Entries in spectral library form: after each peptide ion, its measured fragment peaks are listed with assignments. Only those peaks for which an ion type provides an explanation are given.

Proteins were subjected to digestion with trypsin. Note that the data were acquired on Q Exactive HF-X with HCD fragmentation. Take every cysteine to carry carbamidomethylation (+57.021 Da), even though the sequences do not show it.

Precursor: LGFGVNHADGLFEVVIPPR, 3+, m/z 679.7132
102.057 [131] (imm(E)),
120.083 [819] (imm(F)),
171.115 [46] (b2),
171.152 [46] (int(VV-CO)),
175.121 [171] (y1),
185.118 [37] (y3++),
185.167 [73] (int(VI-CO)),
199.147 [59] (int(VV)),
201.126 [90] (int(EV-CO)),
213.163 [44] (int(VI)),
229.121 [53] (int(EV)),
249.127 [72] (int(FE-CO)),
272.175 [61] (y2),
277.122 [238] (int(FE)),
286.144 [37] (int(DGL)),
351.219 [50] (y3-H2O),
352.201 [131] (y3-NH3),
369.229 [999] (y3),
376.192 [64] (int(FEV)),
482.315 [656] (y4),
541.279 [54] (b11++),
581.385 [846] (y5),
605.808 [38] (b12-H2O++),
614.821 [48] (b12++),
809.498 [238] (y7),
860.470 [51] (y16++),
956.566 [87] (y8),
968.478 [130] (b10),
1053.559 [71] (a11),
1081.557 [311] (b11),
1228.626 [89] (b12),
1357.673 [150] (b13),
1456.734 [38] (b14)
Est. probability: 99%

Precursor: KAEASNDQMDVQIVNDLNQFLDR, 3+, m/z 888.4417
101.073 [144] (imm(Q)),
104.055 [75] (imm(M)),
120.083 [89] (imm(F)),
175.121 [321] (y1),
185.167 [198] (int(IV-CO)),
200.144 [67] (b2),
213.162 [179] (int(IV)),
215.107 [66] (int(DV)),
228.137 [159] (int(VQ)),
242.155 [73] (int(QI)),
247.079 [82] (int(MD)),
290.150 [204] (y2),
329.152 [76] (int(VND)),
341.226 [71] (int(VQI)),
343.167 [87] (int(DVQ)),
400.229 [107] (b4),
403.235 [197] (y3),
474.211 [67] (int(QMDV)),
545.734 [468] (b10++),
550.307 [302] (y4),
595.271 [214] (b11++),
659.299 [301] (b12++),
678.368 [168] (y5),
715.843 [239] (b13++),
792.411 [433] (y6),
905.498 [332] (y7),
975.430 [147] (b9),
1020.526 [359] (y8),
1090.461 [540] (b10),
1117.553 [124] (y9-NH3),
1134.568 [999] (y9),
1189.528 [374] (b11),
1216.614 [150] (y10-NH3),
1233.638 [675] (y10),
1317.590 [395] (b12),
1346.717 [261] (y11),
1430.674 [121] (b13),
1474.787 [120] (y12)
Est. probability: 99%